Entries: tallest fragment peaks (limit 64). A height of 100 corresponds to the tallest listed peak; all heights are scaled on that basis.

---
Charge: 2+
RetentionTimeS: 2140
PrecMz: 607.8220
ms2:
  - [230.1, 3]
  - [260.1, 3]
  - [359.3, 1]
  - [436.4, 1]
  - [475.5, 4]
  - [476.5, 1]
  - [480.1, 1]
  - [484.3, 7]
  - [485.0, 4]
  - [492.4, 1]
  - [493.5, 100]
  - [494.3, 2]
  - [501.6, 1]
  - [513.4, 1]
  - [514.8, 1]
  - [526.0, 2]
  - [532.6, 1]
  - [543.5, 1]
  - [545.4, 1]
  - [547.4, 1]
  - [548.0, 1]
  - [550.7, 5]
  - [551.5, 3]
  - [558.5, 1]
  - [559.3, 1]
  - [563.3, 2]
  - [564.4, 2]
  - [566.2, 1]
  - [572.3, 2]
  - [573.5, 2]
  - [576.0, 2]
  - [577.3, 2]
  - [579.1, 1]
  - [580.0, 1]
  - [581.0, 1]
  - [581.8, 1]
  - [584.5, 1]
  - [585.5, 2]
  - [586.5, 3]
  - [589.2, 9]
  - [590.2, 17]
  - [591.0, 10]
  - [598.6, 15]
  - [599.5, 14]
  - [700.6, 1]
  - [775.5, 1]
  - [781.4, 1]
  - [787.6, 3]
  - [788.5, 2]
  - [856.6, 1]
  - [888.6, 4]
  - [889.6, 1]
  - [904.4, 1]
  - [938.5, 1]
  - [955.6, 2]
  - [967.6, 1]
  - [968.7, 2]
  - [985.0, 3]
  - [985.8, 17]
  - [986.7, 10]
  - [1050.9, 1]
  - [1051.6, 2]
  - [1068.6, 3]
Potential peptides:
- NDPTSNNLVIK (confidence 0.99)
Bond coverage: 7 of 10; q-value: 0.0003; Organism: Butyrivibrio fibrisolvens; Measured neutral mass: 1213.629 Da
Fragment annotation:
* 260.1 = y2
* 586.5 = y5
* 787.6 = y7
* 888.6 = y8
* 985.8 = y9
* 493.5 = y9++
* 550.7 = y10++
* 230.1 = b2
* 955.6 = b9
* 1068.6 = b10
* 598.6 = precursor-H2O++
* 788.5 = y7 13C
* 889.6 = y8 13C
* 986.7 = y9 13C

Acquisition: Digest: trypsin. Acquired with CID fragmentation. Fragment m/z values are accurate only to about 0.5.